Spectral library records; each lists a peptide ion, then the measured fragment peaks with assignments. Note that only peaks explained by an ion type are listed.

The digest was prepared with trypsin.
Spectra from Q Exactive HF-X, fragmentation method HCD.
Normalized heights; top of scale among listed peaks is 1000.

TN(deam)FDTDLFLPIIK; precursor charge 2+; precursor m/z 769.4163
#1 [120.083,527] = imm F
#2 [129.103,144] = y1-H2O
#3 [147.115,275] = y1
#4 [211.148,148] = internal LP
#5 [217.084,346] = b2
#6 [260.199,191] = y2
#7 [324.229,172] = internal LPI
#8 [336.159,471] = a3
#9 [364.154,124] = b3
#10 [378.134,128] = internal N(deam)FD
#11 [461.170,188] = b4-H2O
#12 [470.340,1000] = y4
#13 [479.182,256] = b4
#14 [583.423,172] = y5
#15 [730.491,193] = y6
#16 [843.579,214] = y7
#17 [958.605,329] = y8
#18 [1059.653,244] = y9
#19 [1174.680,493] = y10
Confidence: 98%

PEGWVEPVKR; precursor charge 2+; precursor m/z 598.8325
#1 [102.057,104] = imm E
#2 [159.094,67] = imm W
#3 [175.121,271] = y1
#4 [197.132,52] = internal PV
#5 [199.110,683] = a2
#6 [227.105,651] = b2
#7 [244.110,75] = internal GW
#8 [284.128,436] = b3
#9 [325.228,47] = internal PVK
#10 [442.214,381] = a4
#11 [470.209,232] = b4
#12 [485.783,264] = y8²⁺
#13 [499.341,572] = y4
#14 [550.305,152] = y9²⁺
#15 [569.276,98] = b5
#16 [589.826,48] = p-H2O²⁺
#17 [628.386,485] = y5
#18 [698.325,79] = b6
#19 [727.455,724] = y6
#20 [913.536,197] = y7
#21 [970.559,1000] = y8
#22 [1099.604,362] = y9
Confidence: 99%